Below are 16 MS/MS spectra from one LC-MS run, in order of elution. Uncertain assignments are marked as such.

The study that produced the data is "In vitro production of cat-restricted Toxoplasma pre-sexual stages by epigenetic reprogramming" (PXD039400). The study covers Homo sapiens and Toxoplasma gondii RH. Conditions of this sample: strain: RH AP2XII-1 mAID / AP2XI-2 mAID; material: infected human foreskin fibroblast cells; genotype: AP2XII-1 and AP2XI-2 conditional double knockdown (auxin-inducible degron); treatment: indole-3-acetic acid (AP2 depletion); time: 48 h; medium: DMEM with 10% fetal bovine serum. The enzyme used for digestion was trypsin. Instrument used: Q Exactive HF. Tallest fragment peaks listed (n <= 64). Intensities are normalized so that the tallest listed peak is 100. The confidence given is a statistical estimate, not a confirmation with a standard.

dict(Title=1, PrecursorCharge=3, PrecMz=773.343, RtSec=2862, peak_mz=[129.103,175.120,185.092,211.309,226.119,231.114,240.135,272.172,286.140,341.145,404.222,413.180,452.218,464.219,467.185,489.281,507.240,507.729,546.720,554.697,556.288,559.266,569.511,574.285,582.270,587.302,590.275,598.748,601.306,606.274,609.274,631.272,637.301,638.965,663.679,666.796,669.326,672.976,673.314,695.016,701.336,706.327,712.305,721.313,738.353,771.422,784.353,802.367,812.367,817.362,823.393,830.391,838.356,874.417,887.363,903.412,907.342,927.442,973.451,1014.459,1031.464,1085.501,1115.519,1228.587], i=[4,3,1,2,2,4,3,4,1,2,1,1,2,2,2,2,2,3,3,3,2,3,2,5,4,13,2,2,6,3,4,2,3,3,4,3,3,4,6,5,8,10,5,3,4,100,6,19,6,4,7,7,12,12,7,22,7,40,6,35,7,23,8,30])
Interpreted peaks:
y1 +R: 175.120
y5: 587.302
y6 +N: 701.336
y7 +E: 830.391
y8 +P: 927.442
y8++: 464.219
y9 +S: 1014.459
y9++: 507.729
y10 +A: 1085.501
y7-H2O: 812.367
internal-PAA: 240.135
internal-PEN: 341.145
Candidate: QC[+57.0215]GNC[+57.0215]GKEEPAASPENPSPMR picked at isotope +2 (prob. 80%)

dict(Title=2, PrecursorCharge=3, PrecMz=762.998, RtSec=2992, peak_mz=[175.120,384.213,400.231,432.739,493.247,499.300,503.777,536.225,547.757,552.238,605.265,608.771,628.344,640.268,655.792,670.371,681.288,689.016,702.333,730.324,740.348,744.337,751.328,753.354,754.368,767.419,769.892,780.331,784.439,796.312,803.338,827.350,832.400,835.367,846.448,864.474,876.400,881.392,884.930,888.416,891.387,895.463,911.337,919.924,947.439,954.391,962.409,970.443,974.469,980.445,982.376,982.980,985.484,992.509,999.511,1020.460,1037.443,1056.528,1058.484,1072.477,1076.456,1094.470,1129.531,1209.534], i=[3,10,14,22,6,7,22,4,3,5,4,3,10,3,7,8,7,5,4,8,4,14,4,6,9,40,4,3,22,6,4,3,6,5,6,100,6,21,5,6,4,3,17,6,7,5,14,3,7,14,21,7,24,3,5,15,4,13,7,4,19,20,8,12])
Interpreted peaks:
y1 +R: 175.120
y3 +PQ: 400.231
y4 +V: 499.300
y5 +E: 628.344
y7 +GV: 784.439
y9 +SQ: 999.511
b5: 552.238
b6 +E: 681.288
b7 +D: 796.312
b8 +D: 911.337
b9 +A: 982.376
y7-NH3++: 384.213
y8-NH3: 895.463
Candidate: HAEVDEDDAC[+57.0215]SGSQGVEVPQR picked at isotope +2 (prob. 99%)
Backbone bonds with an ion: 11 of 20

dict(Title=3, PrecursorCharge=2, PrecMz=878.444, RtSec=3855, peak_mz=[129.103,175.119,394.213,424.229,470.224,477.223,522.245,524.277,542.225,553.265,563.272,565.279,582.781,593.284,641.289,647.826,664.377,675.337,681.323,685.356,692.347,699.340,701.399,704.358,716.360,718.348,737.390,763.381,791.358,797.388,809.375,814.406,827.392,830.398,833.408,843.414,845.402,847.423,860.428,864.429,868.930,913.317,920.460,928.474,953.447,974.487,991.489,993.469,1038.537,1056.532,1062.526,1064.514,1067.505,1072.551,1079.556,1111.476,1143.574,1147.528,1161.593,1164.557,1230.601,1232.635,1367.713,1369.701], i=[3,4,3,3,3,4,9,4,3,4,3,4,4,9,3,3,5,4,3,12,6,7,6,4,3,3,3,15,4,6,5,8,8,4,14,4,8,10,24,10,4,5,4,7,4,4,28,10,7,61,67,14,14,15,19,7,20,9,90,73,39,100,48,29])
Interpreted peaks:
y1 +R: 175.119
y9: 1062.526
y10 +V: 1161.593
y11 +A: 1232.635
y12 +H: 1369.701
y12++: 685.356
b6: 522.245
b7 +A: 593.284
b8 +V: 692.347
b9 +A: 763.381
b11 +EV: 991.489
y10-H2O: 1143.574
b11-NH3: 974.487
parent-NH3++: 868.930
Candidate: NAAGAHAVAEVSIC[+57.0215]EVR picked at isotope +2 (prob. 90%)
Backbone bonds with an ion: 7 of 16

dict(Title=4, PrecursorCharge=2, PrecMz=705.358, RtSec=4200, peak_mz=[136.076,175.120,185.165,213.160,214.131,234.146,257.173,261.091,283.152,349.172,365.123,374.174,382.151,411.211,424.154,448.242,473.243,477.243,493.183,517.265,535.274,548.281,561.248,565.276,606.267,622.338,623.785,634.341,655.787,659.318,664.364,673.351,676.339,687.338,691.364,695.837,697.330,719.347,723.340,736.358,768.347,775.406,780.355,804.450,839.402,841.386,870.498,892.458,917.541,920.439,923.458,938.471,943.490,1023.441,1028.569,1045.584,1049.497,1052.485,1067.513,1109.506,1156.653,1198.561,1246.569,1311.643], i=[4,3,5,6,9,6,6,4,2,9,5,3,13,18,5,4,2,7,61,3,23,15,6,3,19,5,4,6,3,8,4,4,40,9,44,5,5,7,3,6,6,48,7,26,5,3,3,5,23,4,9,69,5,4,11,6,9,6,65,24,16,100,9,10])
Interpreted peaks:
y2 +SK: 234.146
y3 +D: 349.172
y4 +V: 448.242
y5 +S: 535.274
y6 +V: 634.341
y7 +G: 691.364
y8 +L: 804.450
y9 +L: 917.541
y10 +Q: 1045.584
b2 +RG: 214.131
b3 +C[+47.9847]: 365.123
b4 +Q: 493.183
b5 +L: 606.267
b6 +L: 719.347
y5-H2O: 517.265
y7-H2O: 673.351
y10-NH3: 1028.569
b12-NH3: 1246.569
b12-NH3++: 623.785
Candidate: RGC[+47.9847]QLLGVSVDSK (prob. 90%)
Backbone bonds with an ion: 10 of 12

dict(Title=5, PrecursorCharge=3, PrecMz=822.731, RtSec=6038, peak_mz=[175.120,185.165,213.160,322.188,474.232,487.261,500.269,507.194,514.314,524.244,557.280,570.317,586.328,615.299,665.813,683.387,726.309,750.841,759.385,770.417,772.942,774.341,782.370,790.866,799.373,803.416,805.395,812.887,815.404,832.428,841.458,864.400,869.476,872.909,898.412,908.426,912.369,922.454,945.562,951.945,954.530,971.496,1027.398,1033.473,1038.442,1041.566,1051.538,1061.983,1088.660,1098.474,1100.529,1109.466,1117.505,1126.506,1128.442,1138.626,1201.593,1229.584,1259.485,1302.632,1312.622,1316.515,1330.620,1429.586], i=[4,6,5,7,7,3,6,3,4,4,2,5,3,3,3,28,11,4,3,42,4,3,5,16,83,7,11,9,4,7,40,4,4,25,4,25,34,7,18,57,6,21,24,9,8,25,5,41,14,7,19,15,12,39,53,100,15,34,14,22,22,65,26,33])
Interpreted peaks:
y1 +R: 175.120
y4 +PPM: 500.269
y7 +NVR: 869.476
y9++ +ED: 557.280
y13++: 750.841
y14++ +P: 799.373
y15++ +F: 872.909
y16++ +A: 908.426
y17++ +S: 951.945
y18++ +Y: 1033.473
y19++ +G: 1061.983
y20++ +E: 1126.506
b2 +VL: 213.160
y14-NH3++: 790.866
y15-NH3++: 864.400
y20-H2O++: 1117.505
a2: 185.165
Candidate: VLEGYSAFPGQSDEDNVRPPMR picked at isotope +2 (prob. 99%)
Backbone bonds with an ion: 12 of 21

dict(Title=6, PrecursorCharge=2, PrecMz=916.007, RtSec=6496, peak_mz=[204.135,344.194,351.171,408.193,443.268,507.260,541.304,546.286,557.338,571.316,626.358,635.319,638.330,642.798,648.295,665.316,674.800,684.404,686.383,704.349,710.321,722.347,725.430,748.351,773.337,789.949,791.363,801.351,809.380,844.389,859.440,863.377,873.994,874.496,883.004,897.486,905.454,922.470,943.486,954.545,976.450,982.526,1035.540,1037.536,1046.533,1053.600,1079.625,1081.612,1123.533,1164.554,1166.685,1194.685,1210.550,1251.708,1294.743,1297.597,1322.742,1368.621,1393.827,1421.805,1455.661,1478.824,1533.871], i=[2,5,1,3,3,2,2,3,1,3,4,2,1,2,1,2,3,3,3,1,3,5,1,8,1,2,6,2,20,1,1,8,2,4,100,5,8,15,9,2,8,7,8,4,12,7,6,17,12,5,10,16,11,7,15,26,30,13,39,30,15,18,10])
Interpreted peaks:
y2 +GK: 204.135
y3 +M[+15.9949]: 351.171
y4 +G: 408.193
y5 +V: 507.260
y7 +GA: 635.319
b6: 686.383
b9 +PQA: 982.526
b10++ +V: 541.304
b11 +L: 1194.685
b12 +G: 1251.708
b12++: 626.358
b13 +A: 1322.742
b14 +V: 1421.805
b15 +G: 1478.824
y4-CH4SO: 344.194
y7-CH4SO: 571.316
y8-CH4SO: 684.404
y12-CH4SO: 1079.625
a11: 1166.685
a13: 1294.743
parent-CH4SO++: 883.004
Candidate: SVELTRPQAVLGAVGM[+15.9949]GK picked at isotope +2 (prob. 99%)
Backbone bonds with an ion: 9 of 17

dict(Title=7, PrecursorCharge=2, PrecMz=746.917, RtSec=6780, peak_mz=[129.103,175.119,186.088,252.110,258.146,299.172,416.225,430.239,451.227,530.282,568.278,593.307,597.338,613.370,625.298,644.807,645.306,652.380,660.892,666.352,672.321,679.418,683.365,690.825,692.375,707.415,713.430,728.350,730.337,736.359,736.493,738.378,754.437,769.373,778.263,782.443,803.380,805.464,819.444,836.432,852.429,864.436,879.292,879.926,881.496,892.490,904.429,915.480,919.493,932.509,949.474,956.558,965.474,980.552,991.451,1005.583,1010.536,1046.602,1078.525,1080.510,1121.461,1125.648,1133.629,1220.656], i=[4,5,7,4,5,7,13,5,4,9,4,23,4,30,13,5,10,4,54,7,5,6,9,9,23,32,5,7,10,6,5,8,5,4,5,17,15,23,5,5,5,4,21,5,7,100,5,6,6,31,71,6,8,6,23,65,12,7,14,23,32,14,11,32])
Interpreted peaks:
y1 +R: 175.119
y4 +GTP: 430.239
y5 +Y: 593.307
y6 +V: 692.375
y7 +L: 805.464
y8 +S: 892.490
y9 +L: 1005.583
y10 +Q: 1133.629
b12: 1220.656
b8-H2O: 782.443
Candidate: LGTSQLSLVYGTPR picked at isotope +1 (prob. 99%)
Backbone bonds with an ion: 9 of 13

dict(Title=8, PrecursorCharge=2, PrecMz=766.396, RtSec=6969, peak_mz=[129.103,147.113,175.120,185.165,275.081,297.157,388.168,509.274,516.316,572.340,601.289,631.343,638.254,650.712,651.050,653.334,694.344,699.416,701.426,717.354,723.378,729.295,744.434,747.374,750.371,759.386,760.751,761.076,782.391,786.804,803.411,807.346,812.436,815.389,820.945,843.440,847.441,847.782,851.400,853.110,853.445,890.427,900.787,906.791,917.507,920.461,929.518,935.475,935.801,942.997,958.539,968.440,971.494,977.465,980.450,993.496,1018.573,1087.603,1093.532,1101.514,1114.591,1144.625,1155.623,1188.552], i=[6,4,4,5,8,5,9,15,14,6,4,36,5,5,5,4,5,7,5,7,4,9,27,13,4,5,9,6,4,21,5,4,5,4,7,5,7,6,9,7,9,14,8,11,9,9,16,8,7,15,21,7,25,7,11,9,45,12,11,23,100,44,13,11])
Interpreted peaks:
y1 +K: 147.113
y5: 516.316
y6 +N[+0.9840]: 631.343
y7 +L: 744.434
y10 +ETL: 1087.603
y11 +G: 1144.625
b2 +NC[+57.0215]: 275.081
b3 +L: 388.168
y1-H2O: 129.103
Candidate: NC[+57.0215]LGETLLN[+0.9840]GLQAK (prob. 99%)
Backbone bonds with an ion: 7 of 13

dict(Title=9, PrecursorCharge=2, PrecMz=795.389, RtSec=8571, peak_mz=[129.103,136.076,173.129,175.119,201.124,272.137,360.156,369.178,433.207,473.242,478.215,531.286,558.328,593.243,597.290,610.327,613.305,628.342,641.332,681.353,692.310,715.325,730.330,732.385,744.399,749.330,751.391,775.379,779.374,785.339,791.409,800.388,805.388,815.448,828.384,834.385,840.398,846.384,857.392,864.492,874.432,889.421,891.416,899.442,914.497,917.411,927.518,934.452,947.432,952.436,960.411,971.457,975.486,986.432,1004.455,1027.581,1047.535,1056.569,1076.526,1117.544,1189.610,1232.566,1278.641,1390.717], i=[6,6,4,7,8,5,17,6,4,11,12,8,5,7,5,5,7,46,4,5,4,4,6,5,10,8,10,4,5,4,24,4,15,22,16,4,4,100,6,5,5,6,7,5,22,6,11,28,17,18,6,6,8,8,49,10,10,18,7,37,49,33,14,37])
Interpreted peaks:
y4: 478.215
y5 +D: 593.243
y6 +V: 692.310
y7 +G: 749.330
y8 +P: 846.384
y9 +T: 947.432
y10 +G: 1004.455
y11 +L: 1117.544
y12 +D: 1232.566
b4: 473.242
b7 +LGT: 744.399
y1-H2O: 129.103
y14-NH3++: 730.330
internal-PFD: 360.156
internal-PGVD: 369.178
internal-FDLG: 433.207
Candidate: LPFDLGTPGVDSS[+27.9949]EK (prob. 45%); else LPFDLGTPGVDS[+27.9949]SEK (prob. 45%)
The peaks do not settle the modification site.

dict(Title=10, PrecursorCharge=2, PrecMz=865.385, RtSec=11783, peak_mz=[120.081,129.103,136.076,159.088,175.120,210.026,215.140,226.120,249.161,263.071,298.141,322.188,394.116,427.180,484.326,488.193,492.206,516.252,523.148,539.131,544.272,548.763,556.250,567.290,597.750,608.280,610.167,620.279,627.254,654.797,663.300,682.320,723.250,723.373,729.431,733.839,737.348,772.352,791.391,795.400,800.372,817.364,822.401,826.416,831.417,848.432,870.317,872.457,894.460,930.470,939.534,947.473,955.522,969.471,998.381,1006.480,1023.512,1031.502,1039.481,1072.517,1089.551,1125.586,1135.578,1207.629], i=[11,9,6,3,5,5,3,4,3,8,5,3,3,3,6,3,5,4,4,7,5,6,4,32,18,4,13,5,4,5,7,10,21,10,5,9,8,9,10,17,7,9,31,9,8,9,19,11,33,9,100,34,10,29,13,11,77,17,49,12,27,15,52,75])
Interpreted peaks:
y1 +R: 175.120
y2 +F: 322.188
y5 +GST: 567.290
y6 +D: 682.320
y7 +L: 795.400
y8 +V: 894.460
y9 +E: 1023.512
y11 +AI: 1207.629
b2 +DM[+15.9949]: 263.071
b3 +M: 394.116
b4 +E: 523.148
y9-NH3: 1006.480
Imm-F: 120.081
Candidate: DM[+15.9949]MEAIEVLDGSTFR (prob. 80%); else DMM[+15.9949]EAIEVLDGSTFR (prob. 5%)
The peaks do not settle the modification site.

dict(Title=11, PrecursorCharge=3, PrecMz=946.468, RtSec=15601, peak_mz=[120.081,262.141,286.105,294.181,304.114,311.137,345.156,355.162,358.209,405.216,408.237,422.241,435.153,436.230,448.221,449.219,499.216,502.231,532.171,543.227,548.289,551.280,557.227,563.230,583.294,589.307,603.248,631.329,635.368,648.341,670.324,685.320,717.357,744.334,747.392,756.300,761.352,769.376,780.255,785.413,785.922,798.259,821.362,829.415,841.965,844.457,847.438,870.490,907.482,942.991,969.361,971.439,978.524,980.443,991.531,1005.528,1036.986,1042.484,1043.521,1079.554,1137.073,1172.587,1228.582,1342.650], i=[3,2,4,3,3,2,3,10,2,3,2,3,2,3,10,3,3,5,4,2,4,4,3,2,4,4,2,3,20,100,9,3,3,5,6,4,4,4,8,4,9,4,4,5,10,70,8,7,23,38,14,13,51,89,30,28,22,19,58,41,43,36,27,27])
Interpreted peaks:
y12++: 635.368
y15++ +AND: 785.413
y16++ +L: 841.965
y17++ +M: 907.482
y18++ +A: 942.991
y19++ +A: 978.524
y21++ +AM: 1079.554
y22++ +D: 1137.073
y23++ +A: 1172.587
y24-NH3++: 1228.582
internal-AMAA: 345.156
Imm-F: 120.081
y15++ M+1: 785.922
Candidate: FDTEADAMAAMLANDSPLSGRPLTVSR picked at isotope +1 (prob. 90%)
Backbone bonds with an ion: 9 of 26

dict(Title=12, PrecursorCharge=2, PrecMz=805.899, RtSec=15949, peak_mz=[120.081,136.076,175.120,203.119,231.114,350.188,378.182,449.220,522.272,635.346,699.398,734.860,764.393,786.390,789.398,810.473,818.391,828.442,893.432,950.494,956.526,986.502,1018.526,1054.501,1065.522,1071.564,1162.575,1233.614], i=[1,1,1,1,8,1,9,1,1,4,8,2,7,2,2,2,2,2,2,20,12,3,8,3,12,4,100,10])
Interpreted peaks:
y1 +R: 175.120
y4 +FAE: 522.272
y5 +L: 635.346
y6 +E: 764.393
y8 +SV: 950.494
y9 +D: 1065.522
y10 +P: 1162.575
y11 +A: 1233.614
b2 +[+26.0157]-FG: 231.114
b3 +F: 378.182
b4 +A: 449.220
a2: 203.119
a3: 350.188
Imm-F: 120.081
Candidate: [+26.0157]-FGFAPDSVELFAER (prob. 85%)
Backbone bonds with an ion: 9 of 13

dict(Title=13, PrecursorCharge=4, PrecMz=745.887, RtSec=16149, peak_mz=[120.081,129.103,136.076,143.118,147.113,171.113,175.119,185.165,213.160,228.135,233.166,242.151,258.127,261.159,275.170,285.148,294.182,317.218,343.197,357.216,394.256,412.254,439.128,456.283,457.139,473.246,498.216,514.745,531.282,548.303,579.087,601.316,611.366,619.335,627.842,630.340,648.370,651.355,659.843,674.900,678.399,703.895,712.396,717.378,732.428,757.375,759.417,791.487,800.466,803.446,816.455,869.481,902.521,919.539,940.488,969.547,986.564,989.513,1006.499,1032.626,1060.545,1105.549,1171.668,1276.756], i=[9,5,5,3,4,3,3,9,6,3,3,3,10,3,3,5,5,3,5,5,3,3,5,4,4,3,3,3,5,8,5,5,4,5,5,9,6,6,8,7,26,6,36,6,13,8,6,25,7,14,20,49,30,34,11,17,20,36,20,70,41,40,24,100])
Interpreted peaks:
y1 +K: 147.113
y3 +AV: 317.218
y7: 803.446
y9 +GE: 989.513
y10 +A: 1060.545
b2 +VA: 171.113
b8: 816.455
b10 +IG: 986.564
y1-H2O: 129.103
b7-NH3: 712.396
b10-NH3: 969.547
a2: 143.118
internal-KPVS: 412.254
Imm-F: 120.081
Candidate: VAFKPVSSIGLEQETADFAGEMNQLAVK picked at isotope +1 (prob. 90%)
Backbone bonds with an ion: 8 of 27

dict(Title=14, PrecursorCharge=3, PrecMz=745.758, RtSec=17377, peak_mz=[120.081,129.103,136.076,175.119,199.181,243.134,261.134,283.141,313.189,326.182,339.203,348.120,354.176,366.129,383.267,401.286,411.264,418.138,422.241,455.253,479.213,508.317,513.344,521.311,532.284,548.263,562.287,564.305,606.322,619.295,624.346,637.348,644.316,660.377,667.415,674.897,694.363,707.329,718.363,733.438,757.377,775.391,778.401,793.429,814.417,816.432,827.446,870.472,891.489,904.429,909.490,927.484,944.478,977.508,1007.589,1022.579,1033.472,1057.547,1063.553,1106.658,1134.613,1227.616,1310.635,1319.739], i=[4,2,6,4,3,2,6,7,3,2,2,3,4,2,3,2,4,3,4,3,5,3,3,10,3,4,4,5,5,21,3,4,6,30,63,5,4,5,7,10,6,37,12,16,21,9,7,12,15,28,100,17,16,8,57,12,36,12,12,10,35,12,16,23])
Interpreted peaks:
y1 +R: 175.119
y6: 562.287
y9 +PHL: 909.490
y9++: 455.253
y10 +L: 1022.579
y13 +PSL: 1319.739
y13++: 660.377
y9-H2O: 891.489
a2: 199.181
internal-DSY-H2O: 348.120
internal-DSY: 366.129
internal-IDSY: 479.213
internal-PLPSL: 508.317
Imm-Y: 136.076
Candidate: LIDSYIPLPSLLPHLSATGAR picked at isotope +1 (prob. 30%)

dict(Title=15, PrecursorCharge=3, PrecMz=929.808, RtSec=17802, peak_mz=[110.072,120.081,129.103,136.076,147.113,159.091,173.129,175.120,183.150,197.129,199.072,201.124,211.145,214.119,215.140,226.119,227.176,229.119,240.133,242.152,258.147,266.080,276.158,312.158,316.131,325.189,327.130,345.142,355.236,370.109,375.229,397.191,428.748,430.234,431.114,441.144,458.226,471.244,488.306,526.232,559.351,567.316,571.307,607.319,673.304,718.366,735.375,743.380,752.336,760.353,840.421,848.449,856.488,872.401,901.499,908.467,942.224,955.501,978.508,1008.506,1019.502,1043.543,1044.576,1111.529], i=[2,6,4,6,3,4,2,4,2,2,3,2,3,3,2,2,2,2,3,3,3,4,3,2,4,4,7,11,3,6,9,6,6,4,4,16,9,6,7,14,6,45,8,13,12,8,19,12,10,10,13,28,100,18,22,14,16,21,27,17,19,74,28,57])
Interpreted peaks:
y1 +K: 147.113
y2 +E: 276.158
y3 +V: 375.229
y4 +L: 488.306
y5 +A: 559.351
y8 +ENV: 901.499
b3 +DTQ: 345.142
b4 +I: 458.226
b5 +L: 571.307
b7 +TA: 743.380
y1-H2O: 129.103
y2-H2O: 258.147
y11-NH3++: 607.319
b2-H2O: 199.072
b3-H2O: 327.130
b8-H2O: 840.421
a4: 430.234
Candidate: DTQILTADGALNDDIDTLENVALVEK picked at isotope +1 (prob. 85%)
Backbone bonds with an ion: 10 of 25

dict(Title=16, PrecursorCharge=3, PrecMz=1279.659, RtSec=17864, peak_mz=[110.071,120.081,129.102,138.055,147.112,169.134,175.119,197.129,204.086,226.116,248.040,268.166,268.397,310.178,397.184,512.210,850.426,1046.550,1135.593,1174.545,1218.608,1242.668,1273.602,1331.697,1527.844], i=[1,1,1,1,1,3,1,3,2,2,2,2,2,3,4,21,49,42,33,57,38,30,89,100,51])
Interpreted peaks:
y1 +K: 147.112
y2 +Y: 310.178
y9: 1174.545
y10 +V: 1273.602
b12: 1218.608
b13 +I: 1331.697
b15 +PV: 1527.844
y1-H2O: 129.102
b3-H2O: 268.166
internal-PV-CO: 169.134
internal-PV: 197.129
internal-PGGGGA: 397.184
Imm-H: 110.071
Imm-F: 120.081
Candidate: ATLPVPASAHC[+57.0215]LIPVPGGGGADGPSGLLVC[+57.0215]C[+57.0215]GNFLLYK picked at isotope +1 (prob. 60%)